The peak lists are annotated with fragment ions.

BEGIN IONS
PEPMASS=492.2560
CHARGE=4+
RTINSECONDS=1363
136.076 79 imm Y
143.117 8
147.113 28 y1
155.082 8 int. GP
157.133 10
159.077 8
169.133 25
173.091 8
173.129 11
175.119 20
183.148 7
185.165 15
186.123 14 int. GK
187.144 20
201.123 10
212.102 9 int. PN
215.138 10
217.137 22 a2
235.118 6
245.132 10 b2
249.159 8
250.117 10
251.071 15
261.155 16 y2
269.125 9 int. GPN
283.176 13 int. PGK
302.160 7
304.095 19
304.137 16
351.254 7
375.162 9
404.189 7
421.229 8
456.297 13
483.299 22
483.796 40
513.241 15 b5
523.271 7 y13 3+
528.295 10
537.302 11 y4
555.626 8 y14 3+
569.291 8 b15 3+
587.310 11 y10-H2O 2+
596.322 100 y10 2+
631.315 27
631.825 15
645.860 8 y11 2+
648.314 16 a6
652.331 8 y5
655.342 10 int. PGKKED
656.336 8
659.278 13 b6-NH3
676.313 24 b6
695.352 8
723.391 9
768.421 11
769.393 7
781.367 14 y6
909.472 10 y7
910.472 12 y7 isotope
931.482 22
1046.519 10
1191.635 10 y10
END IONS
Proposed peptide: IMGPNYVPGKKEDLYNK, probability 99%
Modifications: none
Molecular formula: C89H140N22O26S
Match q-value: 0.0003
Measured neutral mass: 1964.995 Da
Order taken from the database: I1-M2, P8-K10, L14-Y15

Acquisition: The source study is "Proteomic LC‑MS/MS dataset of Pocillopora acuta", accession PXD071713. Sample species: Pocillopora acuta. Sample details: material: whole larvae (pool of 10); time: stage 4 settler. The peptides result from digestion with trypsin. Precursors were fragmented using HCD; instrument: Q Exactive HF.